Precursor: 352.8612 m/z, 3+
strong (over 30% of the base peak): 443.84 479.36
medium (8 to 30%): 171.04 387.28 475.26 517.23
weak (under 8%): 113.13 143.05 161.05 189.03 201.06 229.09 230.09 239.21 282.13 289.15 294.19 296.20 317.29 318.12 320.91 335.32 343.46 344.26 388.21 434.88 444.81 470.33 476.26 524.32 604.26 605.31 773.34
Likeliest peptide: VALGETHTTK [strong, 90%]
Molecular formula: C45H77N13O16 | Share of listed intensity explained: 66% | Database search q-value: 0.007 | Measured neutral mass: 1055.562 Da
Ions assigned: a2 143.05, b2 171.04, y5++ 294.19, y7++ 387.28, y8-H2O++ 434.88, y8++ 443.84, y9++ 479.36, y7 773.34

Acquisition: Protease used: trypsin. Recorded with CID fragmentation (instrument: LTQ Orbitrap Velos). MS2 resolution: low (0.5 m/z tolerance).